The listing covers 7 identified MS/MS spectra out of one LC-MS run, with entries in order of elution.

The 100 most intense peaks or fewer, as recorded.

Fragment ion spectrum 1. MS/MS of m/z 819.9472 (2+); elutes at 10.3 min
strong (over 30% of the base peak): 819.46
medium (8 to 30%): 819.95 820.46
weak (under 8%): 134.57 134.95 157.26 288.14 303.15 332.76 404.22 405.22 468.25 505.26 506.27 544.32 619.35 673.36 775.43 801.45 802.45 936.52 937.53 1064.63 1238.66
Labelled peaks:
288.14: b3
468.25: y4
819.95: prec²⁺
936.52: y9
937.53: y9 iso1
1064.63: y10
1238.66: y11
Peptide: GMVIC[+71.0371]KPGSVKPHSK
Confidence: 0.90
Organism: Cellulophaga lytica

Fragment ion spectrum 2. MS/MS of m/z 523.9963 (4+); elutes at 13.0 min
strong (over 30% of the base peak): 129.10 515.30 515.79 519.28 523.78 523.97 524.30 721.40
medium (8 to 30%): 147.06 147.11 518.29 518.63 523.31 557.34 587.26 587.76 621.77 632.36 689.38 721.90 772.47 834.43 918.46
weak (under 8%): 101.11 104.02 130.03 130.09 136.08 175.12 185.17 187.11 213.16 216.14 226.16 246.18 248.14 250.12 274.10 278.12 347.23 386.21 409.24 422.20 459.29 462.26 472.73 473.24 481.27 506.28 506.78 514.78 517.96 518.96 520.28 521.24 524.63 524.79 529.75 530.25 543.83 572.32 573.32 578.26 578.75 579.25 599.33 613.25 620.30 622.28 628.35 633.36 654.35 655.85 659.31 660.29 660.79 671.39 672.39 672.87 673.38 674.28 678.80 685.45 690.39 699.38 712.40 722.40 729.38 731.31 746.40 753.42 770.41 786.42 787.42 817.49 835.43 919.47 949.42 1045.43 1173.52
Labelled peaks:
101.11: a1
129.10: y1-H2O
130.09: y1-NH3
136.08: imm(Y)
147.11: y1
246.18: y2
274.10: int. GDT
347.23: y3
422.20: b7²⁺
462.26: y4
472.73: b8²⁺
519.28: y5
520.28: y5 iso1
521.24: b9-NH3²⁺
529.75: b9²⁺
530.25: b9²⁺ iso1
578.26: b10-H2O²⁺
578.75: b10-NH3²⁺
579.25: b10-NH3²⁺ iso1
587.26: b10²⁺
587.76: b10²⁺ iso1
599.33: b5
632.36: y6
633.36: y6 iso1
674.28: b11²⁺
729.38: y7-NH3
731.31: b12²⁺
746.40: y7
1173.52: b10
Peptide: KYVAHDETNDC[+71.0371]NIGDTVK
Confidence: 0.90
Organism: Cellulophaga lytica
Apparently also in the isolation window: KPEEIGVKTEAQIK/3 at m/z 523.97, with b2 226.16, y4 459.29, b6 654.35, y6 689.38, b7 753.42

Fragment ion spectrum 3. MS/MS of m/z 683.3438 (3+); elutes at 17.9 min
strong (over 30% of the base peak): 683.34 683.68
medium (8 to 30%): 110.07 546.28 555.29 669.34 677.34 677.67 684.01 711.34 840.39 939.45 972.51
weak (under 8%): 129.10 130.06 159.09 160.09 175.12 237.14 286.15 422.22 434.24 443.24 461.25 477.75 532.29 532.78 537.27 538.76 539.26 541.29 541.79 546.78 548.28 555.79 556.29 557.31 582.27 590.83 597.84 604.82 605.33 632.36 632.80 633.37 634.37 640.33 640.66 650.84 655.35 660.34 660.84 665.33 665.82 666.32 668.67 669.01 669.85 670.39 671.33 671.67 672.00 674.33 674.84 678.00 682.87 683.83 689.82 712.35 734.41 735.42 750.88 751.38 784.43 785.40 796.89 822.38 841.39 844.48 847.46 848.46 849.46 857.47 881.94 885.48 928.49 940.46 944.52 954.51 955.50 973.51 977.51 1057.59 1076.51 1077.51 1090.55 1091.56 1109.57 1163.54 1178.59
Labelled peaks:
110.07: imm(H)
175.12: y1
237.14: int. HV
286.15: b2
434.24: b8-H2O²⁺
443.24: b8²⁺
461.25: y4
477.75: b9-H2O²⁺
538.76: y9²⁺
539.26: y9²⁺ iso1
546.28: b10-H2O²⁺
546.78: b10-H2O²⁺ iso1
548.28: y5
555.29: b10²⁺
555.79: b10²⁺ iso1
556.29: b10²⁺ iso2
557.31: b5
582.27: y10²⁺
604.82: b11²⁺
605.33: b11²⁺ iso1
632.80: y11²⁺
640.33: y17³⁺
640.66: y17³⁺ iso1
660.34: b12-H2O²⁺
660.84: b12-H2O²⁺ iso1
669.34: b12²⁺
669.85: b12²⁺ iso1
670.39: b6
677.34: prec-H2O³⁺
677.67: prec-H2O³⁺ iso1
678.00: prec-H2O³⁺ iso2
683.34: prec³⁺
683.68: prec³⁺ iso1
684.01: prec³⁺ iso2
689.82: y12²⁺
711.34: y6
712.35: y6 iso1
750.88: b13²⁺
751.38: b13²⁺ iso1
784.43: b7
796.89: y14²⁺
822.38: y7-H2O
840.39: y7
841.39: y7 iso1
881.94: y16²⁺
885.48: b8
939.45: y8
940.46: y8 iso1
944.52: a9
954.51: b9-H2O
955.50: b9-H2O iso1
972.51: b9
973.51: b9 iso1
1076.51: y9
1091.56: b10-H2O
1109.57: b10
1163.54: y10
Peptide: ERGITINTSHVEYSTANR
Confidence: 0.99
Modifications: none
Formula: C85H138N28O31
Share of listed intensity explained: 84%
Cleavages seen: 14 of 17
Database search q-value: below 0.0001
Organism: Cellulophaga lytica
Order taken from the database: G3-I4, T15-N17

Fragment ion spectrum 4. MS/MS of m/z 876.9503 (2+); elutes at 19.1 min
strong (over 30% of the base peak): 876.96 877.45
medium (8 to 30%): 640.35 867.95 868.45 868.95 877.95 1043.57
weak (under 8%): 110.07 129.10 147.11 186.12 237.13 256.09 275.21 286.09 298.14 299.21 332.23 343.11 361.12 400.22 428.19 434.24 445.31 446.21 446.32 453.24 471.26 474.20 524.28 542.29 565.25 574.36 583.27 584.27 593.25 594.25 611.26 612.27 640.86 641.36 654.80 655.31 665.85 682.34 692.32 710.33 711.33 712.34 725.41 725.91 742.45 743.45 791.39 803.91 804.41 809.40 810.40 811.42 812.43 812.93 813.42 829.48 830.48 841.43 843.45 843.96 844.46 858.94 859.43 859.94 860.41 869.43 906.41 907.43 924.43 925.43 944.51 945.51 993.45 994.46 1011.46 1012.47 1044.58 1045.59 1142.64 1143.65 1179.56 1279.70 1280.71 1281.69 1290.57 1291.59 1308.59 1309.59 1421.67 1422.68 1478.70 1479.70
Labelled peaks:
110.07: imm(H)
129.10: y1-H2O
147.11: y1
186.12: int. GK
237.13: int. HV
275.21: y2
286.09: b2-H2O
298.14: int. PAE
299.21: int. IGK
332.23: y3
343.11: b3-H2O
361.12: b3
445.31: y4
446.21: a4
446.32: y4 iso1
474.20: b4
574.36: y5
583.27: a5
584.27: a5 iso1
593.25: b5-H2O
594.25: b5-H2O iso1
611.26: b5
612.27: b5 iso1
640.35: y12²⁺
640.86: y12²⁺ iso1
641.36: y12²⁺ iso2
654.80: b12²⁺
682.34: a6
692.32: b6-H2O
710.33: b6
711.33: b6 iso1
712.34: b6 iso2
725.41: y14²⁺
725.91: y14²⁺ iso1
742.45: y7
743.45: y7 iso1
791.39: b7-H2O
803.91: b15²⁺
804.41: b15²⁺ iso1
809.40: b7
810.40: b7 iso1
812.43: y15²⁺
812.93: y15²⁺ iso1
829.48: y8
830.48: y8 iso1
867.95: prec-H2O²⁺
868.45: prec-NH3²⁺
868.95: prec-NH3²⁺ iso1
906.41: b8-H2O
924.43: b8
925.43: b8 iso1
944.51: y9
945.51: y9 iso1
993.45: b9-H2O
994.46: b9-H2O iso1
1011.46: b9
1043.57: y10
1044.58: y10 iso1
1142.64: y11
1143.65: y11 iso1
1179.56: b11
1279.70: y12
1280.71: y12 iso1
1290.57: b12-H2O
1308.59: b12
1309.59: b12 iso1
1421.67: b13
1422.68: b13 iso1
1478.70: b14
1479.70: b14 iso1
Peptide: EC[+71.0371]GIHVVDSPAEIGKK
Confidence: 0.90
Organism: Cellulophaga lytica

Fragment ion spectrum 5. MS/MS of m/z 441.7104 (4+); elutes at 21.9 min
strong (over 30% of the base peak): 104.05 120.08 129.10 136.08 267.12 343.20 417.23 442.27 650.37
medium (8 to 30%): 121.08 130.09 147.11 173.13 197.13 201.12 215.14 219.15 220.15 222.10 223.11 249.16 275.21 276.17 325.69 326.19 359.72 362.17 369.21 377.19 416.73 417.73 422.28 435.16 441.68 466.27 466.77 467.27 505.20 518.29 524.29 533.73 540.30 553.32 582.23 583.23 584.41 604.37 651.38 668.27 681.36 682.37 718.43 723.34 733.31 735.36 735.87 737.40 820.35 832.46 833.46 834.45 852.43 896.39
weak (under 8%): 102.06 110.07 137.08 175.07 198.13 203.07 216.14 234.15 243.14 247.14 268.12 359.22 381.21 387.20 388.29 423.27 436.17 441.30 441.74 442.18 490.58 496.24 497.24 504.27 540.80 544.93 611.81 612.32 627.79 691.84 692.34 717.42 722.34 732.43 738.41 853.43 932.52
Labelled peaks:
104.05: imm(M)
120.08: imm(F)
121.08: imm(F) iso1
129.10: y1-H2O
130.09: y1-NH3
136.08: imm(Y)
137.08: imm(Y) iso1
147.11: y1
175.07: int. DS-CO
203.07: int. DS
267.12: a2
268.12: a2 iso1
275.21: y2
276.17: int. FK
325.69: y5²⁺
326.19: y5²⁺ iso1
369.21: y6²⁺
422.28: y3
490.58: y12³⁺
504.27: int. PMFK
505.20: int. SKDC[+71.0371]
544.93: y13³⁺
553.32: y4
627.79: y10²⁺
650.37: y5
651.38: y5 iso1
691.84: y11²⁺
692.34: y11²⁺ iso1
735.36: y12²⁺
735.87: y12²⁺ iso1
737.40: y6
738.41: y6 iso1
852.43: y7
853.43: y7 iso1
Peptide: MYSKDC[+71.0371]LDSPMFKK
Confidence: 0.90
Organism: Cellulophaga lytica

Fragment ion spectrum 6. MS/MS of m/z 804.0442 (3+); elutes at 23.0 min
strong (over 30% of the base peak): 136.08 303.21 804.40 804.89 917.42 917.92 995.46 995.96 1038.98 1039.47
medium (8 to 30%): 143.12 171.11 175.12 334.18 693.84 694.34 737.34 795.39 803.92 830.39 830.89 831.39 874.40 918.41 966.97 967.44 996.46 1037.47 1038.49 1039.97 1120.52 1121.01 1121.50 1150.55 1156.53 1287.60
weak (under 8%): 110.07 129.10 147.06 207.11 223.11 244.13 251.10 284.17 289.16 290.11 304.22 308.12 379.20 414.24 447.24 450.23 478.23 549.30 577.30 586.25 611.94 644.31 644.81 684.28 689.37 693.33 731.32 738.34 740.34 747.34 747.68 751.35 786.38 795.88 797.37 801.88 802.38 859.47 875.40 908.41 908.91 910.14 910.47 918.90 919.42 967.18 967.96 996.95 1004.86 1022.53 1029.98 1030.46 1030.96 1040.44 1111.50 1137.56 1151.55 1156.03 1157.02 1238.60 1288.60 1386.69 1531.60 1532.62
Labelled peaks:
110.07: imm(H)
136.08: imm(Y)
143.12: a2
171.11: b2
175.12: y1
223.11: int. YS-CO
244.13: int. DK
251.10: int. YS
290.11: int. YSG-H2O
303.21: y2
304.22: y2 iso1
308.12: int. YSG
334.18: b3
450.23: a5
478.23: b5
577.30: b6
644.31: y10²⁺
644.81: y10²⁺ iso1
693.84: y11²⁺
694.34: y11²⁺ iso1
737.34: y6
738.34: y6 iso1
747.34: y19³⁺
747.68: y19³⁺ iso1
801.88: y13²⁺
802.38: y13²⁺ iso1
830.39: y14²⁺
830.89: y14²⁺ iso1
831.39: y14²⁺ iso2
874.40: y7
875.40: y7 iso1
908.41: y15-H2O²⁺
908.91: y15-NH3²⁺
917.42: y15²⁺
917.92: y15²⁺ iso1
918.41: y15²⁺ iso2
995.46: y17²⁺
995.96: y17²⁺ iso1
996.46: y17²⁺ iso2
996.95: b18²⁺
1029.98: y18-H2O²⁺
1030.46: y18-NH3²⁺
1030.96: y18-NH3²⁺ iso1
1037.47: y8
1038.98: y18²⁺
1039.47: y18²⁺ iso1
1039.97: y18²⁺ iso2
1111.50: y19-H2O²⁺
1120.52: y19²⁺
1150.55: y9
1151.55: y9 iso1
1156.03: y20²⁺
1156.53: y20²⁺ iso1
1287.60: y10
1288.60: y10 iso1
1386.69: y11
Peptide: VAYSGVC[+71.0371]GTDVHIYHGMMDKR
Confidence: 0.90
Organism: Cellulophaga lytica

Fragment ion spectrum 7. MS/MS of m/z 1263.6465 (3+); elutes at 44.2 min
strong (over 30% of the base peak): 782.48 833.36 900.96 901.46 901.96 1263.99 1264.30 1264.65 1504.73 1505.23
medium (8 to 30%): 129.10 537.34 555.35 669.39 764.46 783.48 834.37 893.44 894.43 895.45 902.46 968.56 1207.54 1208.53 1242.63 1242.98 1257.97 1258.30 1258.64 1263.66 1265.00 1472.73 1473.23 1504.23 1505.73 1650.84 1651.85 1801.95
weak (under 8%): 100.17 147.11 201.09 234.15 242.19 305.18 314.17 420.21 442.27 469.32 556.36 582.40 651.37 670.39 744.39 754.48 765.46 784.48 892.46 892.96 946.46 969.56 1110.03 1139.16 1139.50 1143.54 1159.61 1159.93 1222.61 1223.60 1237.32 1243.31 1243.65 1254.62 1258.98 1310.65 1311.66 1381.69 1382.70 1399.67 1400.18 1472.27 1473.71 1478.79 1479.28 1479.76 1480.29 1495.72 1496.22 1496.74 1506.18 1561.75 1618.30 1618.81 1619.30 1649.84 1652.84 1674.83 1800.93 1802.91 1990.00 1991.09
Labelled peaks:
129.10: y1-H2O
147.11: y1
201.09: b2
234.15: y2
242.19: int. LK
305.18: y3
314.17: b3
420.21: y4
442.27: b4
469.32: int. LKLN
537.34: b5-H2O
555.35: b5
556.36: b5 iso1
669.39: b6
670.39: b6 iso1
754.48: a7
764.46: b7-H2O
765.46: b7-H2O iso1
782.48: b7
783.48: b7 iso1
784.48: b7 iso2
833.36: y8
834.37: y8 iso1
892.46: y16-NH3²⁺
892.96: y16-NH3²⁺ iso1
900.96: y16²⁺
901.46: y16²⁺ iso1
901.96: y16²⁺ iso2
902.46: y16²⁺ iso3
946.46: y9
1222.61: y11
1223.60: y11 iso1
1257.97: prec-NH3³⁺
1258.30: prec-NH3³⁺ iso1
1258.64: prec-NH3³⁺ iso2
1258.98: prec-NH3³⁺ iso3
1478.79: b26²⁺
1479.28: b26²⁺ iso1
1495.72: y27-NH3²⁺
1496.22: y27-NH3²⁺ iso1
1504.23: y27²⁺
1504.73: y27²⁺ iso1
1505.23: y27²⁺ iso2
1505.73: y27²⁺ iso3
1800.93: y16
Peptide: EALKLNIPIFAM[Oxidation]VDTNSDPRPIDYIIPSNDDASK
Confidence: 0.90
Modifications: oxidation on M12
Formula: C167H266N42O56S
Share of listed intensity explained: 54%
Cleavages seen: 14 of 33
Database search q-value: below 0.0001
Organism: Cellulophaga lytica
Order taken from the database: E1-A2, P8-D18, P19-D23, Y24-I25, P27-D30

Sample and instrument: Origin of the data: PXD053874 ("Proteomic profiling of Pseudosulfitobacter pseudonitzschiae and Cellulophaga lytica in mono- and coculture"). The study covers Cellulophaga lytica and Pseudosulfitobacter pseudonitzschiae. The study examines how coculture on agar affects the proteomes of the marine bacteria Pseudosulfitobacter pseudonitzschiae SW and Cellulophaga lytica PlyA2, which interact through microbial hitchhiking. Monocultures of each strain and cocultures were grown on rich marine agar, with four biological replicate plates per condition, and analysed by label-free shotgun proteomics. Cells harvested from RMAR agar plates, lysed in SDS/DTT buffer by sonication, digested using protein aggregation capture on microparticles; nano-LC (nLC1000) Orbitrap Exploris 480 data-dependent MS/MS, label-free quantification with MaxQuant. Recorded for this sample: material: cells from agar colonies; medium: RMAR agar (1.2% agar). The enzyme used for digestion was trypsin. Fragmentation by HCD; spectra measured on Orbitrap Exploris 480.